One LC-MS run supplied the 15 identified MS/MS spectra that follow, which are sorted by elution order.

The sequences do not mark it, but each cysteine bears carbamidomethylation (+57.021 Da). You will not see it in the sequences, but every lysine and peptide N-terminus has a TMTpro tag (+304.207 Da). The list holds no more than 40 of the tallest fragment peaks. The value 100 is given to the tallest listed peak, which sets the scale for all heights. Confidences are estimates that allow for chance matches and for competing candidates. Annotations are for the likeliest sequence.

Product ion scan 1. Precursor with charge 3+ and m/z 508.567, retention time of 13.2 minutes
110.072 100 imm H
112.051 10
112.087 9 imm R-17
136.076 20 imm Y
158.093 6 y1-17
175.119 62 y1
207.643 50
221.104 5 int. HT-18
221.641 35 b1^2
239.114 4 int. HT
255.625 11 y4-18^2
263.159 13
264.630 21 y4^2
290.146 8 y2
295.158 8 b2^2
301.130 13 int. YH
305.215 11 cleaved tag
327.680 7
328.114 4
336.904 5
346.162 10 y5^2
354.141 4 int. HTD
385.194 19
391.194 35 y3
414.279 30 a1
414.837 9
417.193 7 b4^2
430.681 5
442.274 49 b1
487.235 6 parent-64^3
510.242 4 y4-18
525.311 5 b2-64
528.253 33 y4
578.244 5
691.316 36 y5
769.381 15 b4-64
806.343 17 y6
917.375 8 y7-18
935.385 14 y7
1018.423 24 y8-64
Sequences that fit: {"HM(+15.99)EDYHTDR": "firm"}
Molecular formula: C57[13C]7H95N17[15N]2O22S
Calculated monoisotopic mass: 1522.6795 Da
Backbone bonds with an ion: 8 of 8
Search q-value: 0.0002
Protein: Rho guanine nucleotide exchange factor 7 (ARHGEF7, Q14155)
Organism: Homo sapiens

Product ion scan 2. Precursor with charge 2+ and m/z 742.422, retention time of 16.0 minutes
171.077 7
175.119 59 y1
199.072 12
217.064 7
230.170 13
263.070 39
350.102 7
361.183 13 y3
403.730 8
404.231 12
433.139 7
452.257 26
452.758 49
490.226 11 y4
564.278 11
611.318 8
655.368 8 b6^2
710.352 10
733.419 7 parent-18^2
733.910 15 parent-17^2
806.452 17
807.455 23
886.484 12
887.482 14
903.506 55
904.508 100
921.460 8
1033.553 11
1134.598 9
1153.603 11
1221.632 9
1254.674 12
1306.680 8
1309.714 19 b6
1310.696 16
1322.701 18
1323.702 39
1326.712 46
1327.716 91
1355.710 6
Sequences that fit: {"KQEEADR": "good"}
Molecular formula: C50[13C]14H108N14[15N]4O21
Calculated monoisotopic mass: 1482.8288 Da
Backbone bonds with an ion: 3 of 6
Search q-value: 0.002
Protein: Caldesmon (CALD1, Q05682)
Organism: Homo sapiens

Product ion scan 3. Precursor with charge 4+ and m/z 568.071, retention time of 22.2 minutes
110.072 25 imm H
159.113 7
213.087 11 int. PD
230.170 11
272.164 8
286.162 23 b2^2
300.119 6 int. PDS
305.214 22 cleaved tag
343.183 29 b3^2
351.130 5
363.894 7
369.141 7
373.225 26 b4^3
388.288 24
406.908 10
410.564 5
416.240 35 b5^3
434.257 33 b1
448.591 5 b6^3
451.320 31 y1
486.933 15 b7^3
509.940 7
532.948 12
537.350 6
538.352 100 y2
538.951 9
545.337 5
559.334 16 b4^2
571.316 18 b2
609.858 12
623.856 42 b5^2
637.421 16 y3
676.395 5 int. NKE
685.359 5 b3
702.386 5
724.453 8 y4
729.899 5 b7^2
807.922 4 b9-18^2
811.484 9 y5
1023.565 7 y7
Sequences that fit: {"EHNKEPDSSVSK": "firm"}
Molecular formula: C79[13C]21H164N20[15N]6O32
Calculated monoisotopic mass: 2268.2532 Da
Backbone bonds with an ion: 11 of 11
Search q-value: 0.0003
Protein: Splicing regulatory glutamine/lysine-rich protein 1 (SREK1, Q8WXA9)
Organism: Homo sapiens

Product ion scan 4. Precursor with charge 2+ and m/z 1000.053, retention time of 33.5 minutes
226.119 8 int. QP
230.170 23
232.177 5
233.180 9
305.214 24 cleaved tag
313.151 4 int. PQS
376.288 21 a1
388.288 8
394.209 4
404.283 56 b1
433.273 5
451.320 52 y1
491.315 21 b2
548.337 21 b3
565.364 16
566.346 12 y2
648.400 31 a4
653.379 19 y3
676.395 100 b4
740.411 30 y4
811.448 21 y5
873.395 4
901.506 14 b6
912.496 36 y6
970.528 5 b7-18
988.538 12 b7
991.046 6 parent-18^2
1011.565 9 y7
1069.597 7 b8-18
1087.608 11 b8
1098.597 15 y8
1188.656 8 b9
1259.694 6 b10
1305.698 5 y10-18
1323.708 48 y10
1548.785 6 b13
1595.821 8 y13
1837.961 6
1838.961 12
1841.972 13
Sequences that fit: {"VSGQPQSVTASSDK": "firm"}
Molecular formula: C72[13C]14H145N19[15N]4O30
Calculated monoisotopic mass: 1998.0879 Da
Backbone bonds with an ion: 12 of 13
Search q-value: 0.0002
Protein: ADP-ribosylation factor GTPase-activating protein 1 (ARFGAP1, Q8N6T3)
Organism: Homo sapiens

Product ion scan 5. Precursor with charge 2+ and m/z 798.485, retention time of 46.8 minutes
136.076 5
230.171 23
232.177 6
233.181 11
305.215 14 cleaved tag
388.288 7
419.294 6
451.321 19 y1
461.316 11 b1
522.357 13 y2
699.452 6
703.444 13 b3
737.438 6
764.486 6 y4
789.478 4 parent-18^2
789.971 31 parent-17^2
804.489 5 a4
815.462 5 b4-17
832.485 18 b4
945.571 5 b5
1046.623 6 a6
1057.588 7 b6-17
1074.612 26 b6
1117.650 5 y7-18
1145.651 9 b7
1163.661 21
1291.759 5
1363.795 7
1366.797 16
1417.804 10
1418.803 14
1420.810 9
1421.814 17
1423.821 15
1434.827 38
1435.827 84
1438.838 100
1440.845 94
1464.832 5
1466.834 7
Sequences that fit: {"RLEELEAK": "firm"}
Molecular formula: C58[13C]14H124N14[15N]4O21
Calculated monoisotopic mass: 1594.9540 Da
Backbone bonds with an ion: 6 of 7
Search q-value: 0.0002
Protein: Eukaryotic translation initiation factor 5B (EIF5B, O60841)
Organism: Homo sapiens

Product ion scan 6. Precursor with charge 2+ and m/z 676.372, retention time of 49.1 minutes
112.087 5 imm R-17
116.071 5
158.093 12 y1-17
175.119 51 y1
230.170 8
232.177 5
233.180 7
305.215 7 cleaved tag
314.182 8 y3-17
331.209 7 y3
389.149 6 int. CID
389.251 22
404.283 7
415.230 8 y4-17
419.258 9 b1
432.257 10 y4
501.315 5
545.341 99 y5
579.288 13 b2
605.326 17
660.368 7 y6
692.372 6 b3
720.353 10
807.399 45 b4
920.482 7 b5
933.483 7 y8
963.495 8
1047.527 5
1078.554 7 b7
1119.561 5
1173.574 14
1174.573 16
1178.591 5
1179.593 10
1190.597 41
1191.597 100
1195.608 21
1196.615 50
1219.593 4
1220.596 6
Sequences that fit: {"NCIDITGVR": "firm"}
Molecular formula: C50[13C]7H99N15[15N]2O18S
Calculated monoisotopic mass: 1350.7250 Da
Backbone bonds with an ion: 8 of 8
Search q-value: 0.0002
Protein: Vesicular integral-membrane protein VIP36 (LMAN2, Q12907)
Organism: Homo sapiens

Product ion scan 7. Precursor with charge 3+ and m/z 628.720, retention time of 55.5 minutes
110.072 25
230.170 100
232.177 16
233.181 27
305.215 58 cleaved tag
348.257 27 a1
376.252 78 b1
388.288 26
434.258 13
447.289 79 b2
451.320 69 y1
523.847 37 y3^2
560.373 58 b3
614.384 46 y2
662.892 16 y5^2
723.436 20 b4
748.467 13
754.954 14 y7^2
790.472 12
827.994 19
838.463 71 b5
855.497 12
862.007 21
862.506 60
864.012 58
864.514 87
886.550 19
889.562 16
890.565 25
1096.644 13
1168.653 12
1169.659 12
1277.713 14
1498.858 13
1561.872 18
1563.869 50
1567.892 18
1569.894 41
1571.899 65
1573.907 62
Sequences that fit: {"AAIYDKYK": "firm"}
Molecular formula: C70[13C]21H145N13[15N]6O22
Calculated monoisotopic mass: 1883.1338 Da
Backbone bonds with an ion: 7 of 7
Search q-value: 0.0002
Protein: Large ribosomal subunit protein bL28m (MRPL28, Q13084)
Organism: Homo sapiens

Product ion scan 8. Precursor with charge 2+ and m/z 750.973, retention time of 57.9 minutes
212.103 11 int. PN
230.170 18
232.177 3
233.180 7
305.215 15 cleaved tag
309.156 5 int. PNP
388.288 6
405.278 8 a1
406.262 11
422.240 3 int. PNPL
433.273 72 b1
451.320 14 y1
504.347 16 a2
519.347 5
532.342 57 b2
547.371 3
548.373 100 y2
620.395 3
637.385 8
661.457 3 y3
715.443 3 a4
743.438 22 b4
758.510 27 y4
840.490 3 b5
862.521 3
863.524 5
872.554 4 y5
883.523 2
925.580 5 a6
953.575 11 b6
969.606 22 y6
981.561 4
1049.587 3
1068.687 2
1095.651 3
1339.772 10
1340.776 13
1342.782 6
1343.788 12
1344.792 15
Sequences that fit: {"QVPNPLPK": "firm"}
Molecular formula: C57[13C]14H119N13[15N]4O17
Calculated monoisotopic mass: 1499.9321 Da
Backbone bonds with an ion: 7 of 7
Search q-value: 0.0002
Protein: Huntingtin-interacting protein 1 (HIP1, O00291)
Organism: Homo sapiens

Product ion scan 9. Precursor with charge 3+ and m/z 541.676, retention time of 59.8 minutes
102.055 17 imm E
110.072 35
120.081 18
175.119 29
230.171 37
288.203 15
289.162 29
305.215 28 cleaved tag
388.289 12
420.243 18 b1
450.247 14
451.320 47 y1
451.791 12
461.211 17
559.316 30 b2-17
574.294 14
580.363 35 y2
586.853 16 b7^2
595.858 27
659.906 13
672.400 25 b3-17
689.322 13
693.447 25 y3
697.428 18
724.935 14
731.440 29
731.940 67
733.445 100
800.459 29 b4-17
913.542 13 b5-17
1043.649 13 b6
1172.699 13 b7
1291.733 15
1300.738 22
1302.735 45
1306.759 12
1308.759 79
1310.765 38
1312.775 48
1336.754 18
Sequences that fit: {"DRLQLLEK": "firm"}
Molecular formula: C60[13C]14H129N15[15N]4O20
Calculated monoisotopic mass: 1622.0012 Da
Backbone bonds with an ion: 4 of 7
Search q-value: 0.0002
Protein: Spastin (SPAST, Q9UBP0)
Organism: Homo sapiens

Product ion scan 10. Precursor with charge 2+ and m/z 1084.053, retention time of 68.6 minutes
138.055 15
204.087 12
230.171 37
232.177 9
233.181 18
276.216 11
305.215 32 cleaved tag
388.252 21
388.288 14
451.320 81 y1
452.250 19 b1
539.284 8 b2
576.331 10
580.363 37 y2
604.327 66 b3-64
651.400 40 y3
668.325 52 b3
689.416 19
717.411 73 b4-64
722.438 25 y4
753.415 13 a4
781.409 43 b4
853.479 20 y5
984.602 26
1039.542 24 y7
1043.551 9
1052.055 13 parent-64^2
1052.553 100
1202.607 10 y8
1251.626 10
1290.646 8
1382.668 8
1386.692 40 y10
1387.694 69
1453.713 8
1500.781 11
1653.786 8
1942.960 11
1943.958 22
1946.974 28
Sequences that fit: {"M(+15.99)SELPSYGEMAAEK": "firm"}
Molecular formula: C81[13C]14H153N17[15N]4O31S2
Calculated monoisotopic mass: 2166.0834 Da
Backbone bonds with an ion: 11 of 13
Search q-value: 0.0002
Protein: EH domain-binding protein 1 (EHBP1, Q8NDI1)
Organism: Homo sapiens

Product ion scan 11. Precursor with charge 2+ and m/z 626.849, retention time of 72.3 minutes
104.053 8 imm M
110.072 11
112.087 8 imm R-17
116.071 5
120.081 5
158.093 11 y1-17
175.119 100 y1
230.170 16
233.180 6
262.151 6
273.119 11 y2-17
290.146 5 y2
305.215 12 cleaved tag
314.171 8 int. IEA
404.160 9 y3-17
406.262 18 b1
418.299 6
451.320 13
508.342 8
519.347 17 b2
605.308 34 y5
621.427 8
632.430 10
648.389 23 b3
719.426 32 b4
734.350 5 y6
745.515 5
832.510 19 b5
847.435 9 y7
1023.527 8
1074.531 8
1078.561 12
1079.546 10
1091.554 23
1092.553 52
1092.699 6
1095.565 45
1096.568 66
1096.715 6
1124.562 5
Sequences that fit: {"TIEALMDR": "firm"}
Molecular formula: C47[13C]7H94N12[15N]2O17S
Calculated monoisotopic mass: 1251.6818 Da
Backbone bonds with an ion: 7 of 7
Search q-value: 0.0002
Protein: Small ribosomal subunit protein bS6m (MRPS6, P82932)
Organism: Homo sapiens

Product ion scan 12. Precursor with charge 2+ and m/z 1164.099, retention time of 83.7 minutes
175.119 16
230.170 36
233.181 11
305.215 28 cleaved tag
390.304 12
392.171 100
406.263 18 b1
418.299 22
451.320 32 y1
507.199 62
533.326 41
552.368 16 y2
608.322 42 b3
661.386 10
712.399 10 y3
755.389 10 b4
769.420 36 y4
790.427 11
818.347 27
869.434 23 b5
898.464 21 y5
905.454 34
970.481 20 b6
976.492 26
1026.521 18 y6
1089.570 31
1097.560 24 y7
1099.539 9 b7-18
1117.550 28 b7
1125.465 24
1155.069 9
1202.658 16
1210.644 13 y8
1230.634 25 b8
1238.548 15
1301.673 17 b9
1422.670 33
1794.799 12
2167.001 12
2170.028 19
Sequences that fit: {"TSDFNTFLAQEGCTK": "firm"}
Molecular formula: C89[13C]14H161N21[15N]4O33S
Calculated monoisotopic mass: 2326.1760 Da
Backbone bonds with an ion: 13 of 14
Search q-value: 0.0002
Protein: Cysteine and histidine-rich domain-containing protein 1 (CHORDC1, Q9UHD1)
Organism: Homo sapiens

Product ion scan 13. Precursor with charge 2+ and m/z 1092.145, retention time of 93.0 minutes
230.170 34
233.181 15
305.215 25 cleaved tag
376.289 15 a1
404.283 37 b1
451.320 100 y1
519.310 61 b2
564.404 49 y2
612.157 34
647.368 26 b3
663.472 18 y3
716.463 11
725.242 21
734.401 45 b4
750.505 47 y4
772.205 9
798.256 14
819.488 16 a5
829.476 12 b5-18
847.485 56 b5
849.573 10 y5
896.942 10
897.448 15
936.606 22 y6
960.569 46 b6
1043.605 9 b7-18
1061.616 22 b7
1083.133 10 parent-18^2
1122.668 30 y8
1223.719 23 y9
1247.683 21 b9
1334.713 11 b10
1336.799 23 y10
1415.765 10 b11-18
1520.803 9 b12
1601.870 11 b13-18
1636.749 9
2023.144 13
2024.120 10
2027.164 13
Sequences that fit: {"VDQSILTGESVSVIK": "firm"}
Molecular formula: C84[13C]14H169N19[15N]4O31
Calculated monoisotopic mass: 2182.2706 Da
Backbone bonds with an ion: 13 of 14
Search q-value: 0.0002

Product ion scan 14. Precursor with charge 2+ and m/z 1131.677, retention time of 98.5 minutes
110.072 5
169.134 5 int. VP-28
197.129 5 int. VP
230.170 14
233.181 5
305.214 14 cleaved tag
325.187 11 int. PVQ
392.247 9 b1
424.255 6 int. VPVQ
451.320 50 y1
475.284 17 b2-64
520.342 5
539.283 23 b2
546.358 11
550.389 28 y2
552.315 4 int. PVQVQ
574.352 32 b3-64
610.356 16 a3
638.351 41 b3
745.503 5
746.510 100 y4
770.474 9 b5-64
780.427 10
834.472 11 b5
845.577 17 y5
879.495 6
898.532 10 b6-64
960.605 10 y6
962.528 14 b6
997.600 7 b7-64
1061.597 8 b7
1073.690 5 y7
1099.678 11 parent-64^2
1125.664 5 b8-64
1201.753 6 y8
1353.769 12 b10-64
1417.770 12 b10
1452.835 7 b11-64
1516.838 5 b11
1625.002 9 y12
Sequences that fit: {"SM(+15.99)VPVQVQLDVPVVK": "firm"}
Molecular formula: C90[13C]14H178N20[15N]4O28S
Calculated monoisotopic mass: 2261.3314 Da
Backbone bonds with an ion: 12 of 14
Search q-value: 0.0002
Protein: Regulator of chromosome condensation (RCC1, P18754)
Organism: Homo sapiens

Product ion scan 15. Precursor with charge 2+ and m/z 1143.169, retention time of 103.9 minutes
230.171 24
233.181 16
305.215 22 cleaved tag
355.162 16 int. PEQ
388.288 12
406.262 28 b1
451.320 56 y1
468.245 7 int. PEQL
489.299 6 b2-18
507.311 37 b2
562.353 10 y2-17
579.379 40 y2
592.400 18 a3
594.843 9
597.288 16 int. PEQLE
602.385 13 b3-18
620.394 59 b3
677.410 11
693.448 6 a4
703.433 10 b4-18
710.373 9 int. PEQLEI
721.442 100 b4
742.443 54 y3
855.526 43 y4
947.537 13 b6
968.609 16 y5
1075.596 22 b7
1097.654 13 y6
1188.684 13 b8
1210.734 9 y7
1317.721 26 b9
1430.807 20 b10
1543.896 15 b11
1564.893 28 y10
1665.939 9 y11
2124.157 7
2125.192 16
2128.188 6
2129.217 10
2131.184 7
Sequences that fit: {"TTITPEQLEILYQK": "firm"}
Molecular formula: C92[13C]14H175N19[15N]4O31
Calculated monoisotopic mass: 2284.3175 Da
Backbone bonds with an ion: 12 of 13
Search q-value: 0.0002
Protein: Zinc finger homeobox protein 3 (ZFHX3, Q15911)
Organism: Homo sapiens

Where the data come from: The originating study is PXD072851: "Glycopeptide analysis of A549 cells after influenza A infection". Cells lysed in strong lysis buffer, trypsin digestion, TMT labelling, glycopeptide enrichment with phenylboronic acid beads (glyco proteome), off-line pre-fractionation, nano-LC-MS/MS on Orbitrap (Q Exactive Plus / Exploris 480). The sample: organism: Homo sapiens; influenza A virus; strain: A549; material: cells; fraction: F14. Protease used: trypsin. The method of fragmentation was HCD.